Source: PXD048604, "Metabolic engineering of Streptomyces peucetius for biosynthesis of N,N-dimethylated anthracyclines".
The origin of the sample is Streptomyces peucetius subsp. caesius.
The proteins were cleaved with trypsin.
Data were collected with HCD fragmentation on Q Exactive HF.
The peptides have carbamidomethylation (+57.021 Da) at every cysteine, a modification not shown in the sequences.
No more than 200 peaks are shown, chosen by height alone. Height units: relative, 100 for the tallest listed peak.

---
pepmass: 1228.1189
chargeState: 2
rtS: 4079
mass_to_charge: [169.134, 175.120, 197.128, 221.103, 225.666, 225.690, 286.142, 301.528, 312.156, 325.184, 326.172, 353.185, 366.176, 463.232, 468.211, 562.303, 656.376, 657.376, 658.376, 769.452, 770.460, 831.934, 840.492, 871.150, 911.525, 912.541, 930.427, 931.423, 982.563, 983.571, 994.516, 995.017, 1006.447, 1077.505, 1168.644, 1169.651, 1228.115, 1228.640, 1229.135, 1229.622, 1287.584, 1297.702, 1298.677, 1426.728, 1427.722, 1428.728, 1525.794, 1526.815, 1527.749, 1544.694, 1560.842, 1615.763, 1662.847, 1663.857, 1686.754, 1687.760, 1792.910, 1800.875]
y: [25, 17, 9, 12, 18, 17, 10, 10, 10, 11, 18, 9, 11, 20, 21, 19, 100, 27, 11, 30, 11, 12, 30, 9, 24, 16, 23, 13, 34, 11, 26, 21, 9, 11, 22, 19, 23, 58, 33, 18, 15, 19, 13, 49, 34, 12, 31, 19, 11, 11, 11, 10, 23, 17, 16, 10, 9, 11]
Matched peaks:
ion	m/z
y1	175.120
y6	656.376
y7	769.452
y8	840.492
y9	911.525
y10	982.563
y11	1168.644
y12	1297.702
y13	1426.728
y14	1525.794
y15	1662.847
y15^2	831.934
y18^2	994.516
b4	353.185
b5	468.211
b9	930.427
b12	1287.584
b14	1544.694
b15	1615.763
b16	1686.754
a4	325.184
parent^2	1228.115
internal PV-CO	169.134
internal PV	197.128
internal DPV	312.156
internal LDP	326.172
internal VEH	366.176
internal PVEH	463.232
y6 iso1	657.376
y6 iso2	658.376
y7 iso1	770.460
b9 iso1	931.423
y10 iso1	983.571
y18^2 iso1	995.017
y11 iso1	1169.651
y13 iso1	1427.722
y13 iso2	1428.728
y15 iso1	1663.857
b16 iso1	1687.760
Candidates, best first:
#1 [Gln->pyro-Glu]-QAGLDPVEHVEEWAAALPAALER: secure, 99%
Molecular formula: C110H167N29O35
Precursor mass error: +2.2 ppm
Matched intensity: 73%
Order not shown by the fragments: Q1-L4, P6-E8, P18-E22